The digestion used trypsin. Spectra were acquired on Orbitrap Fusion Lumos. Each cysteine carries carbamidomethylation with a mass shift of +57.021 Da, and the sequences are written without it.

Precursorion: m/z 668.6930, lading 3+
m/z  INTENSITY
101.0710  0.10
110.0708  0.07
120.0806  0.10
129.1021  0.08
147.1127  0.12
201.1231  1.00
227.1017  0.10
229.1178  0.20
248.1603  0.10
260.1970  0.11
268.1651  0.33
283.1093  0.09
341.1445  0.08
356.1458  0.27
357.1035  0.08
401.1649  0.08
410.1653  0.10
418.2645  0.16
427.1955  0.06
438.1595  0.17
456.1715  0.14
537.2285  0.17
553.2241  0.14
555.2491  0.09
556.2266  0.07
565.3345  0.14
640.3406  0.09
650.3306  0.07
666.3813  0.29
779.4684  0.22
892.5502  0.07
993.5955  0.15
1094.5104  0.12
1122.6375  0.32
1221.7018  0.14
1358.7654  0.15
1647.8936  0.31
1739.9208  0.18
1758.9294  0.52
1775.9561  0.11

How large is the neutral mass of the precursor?
With 1.00728 as the proton mass, (m/z − 1.00728) × 3 = 2003.057 Da.

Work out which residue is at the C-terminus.
Lysine (K)

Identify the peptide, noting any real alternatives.
DLQTSTHVETLLTFSALK - 0.99

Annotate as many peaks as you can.
- 101.0710: imm. Q
- 110.0708: imm. H
- 120.0806: imm. F
- 129.1021: y1-H2O
- 147.1127: y1
- 201.1231: a2
- 229.1178: b2
- 260.1970: y2
- 418.2645: y4
- 427.1955: TSTH internal
- 565.3345: y5
- 666.3813: y6
- 779.4684: y7
- 892.5502: y8
- 993.5955: y9
- 1094.5104: b10-H2O
- 1122.6375: y10
- 1221.7018: y11
- 1358.7654: y12
- 1647.8936: y15
- 1758.9294: y16-NH3
- 1775.9561: y16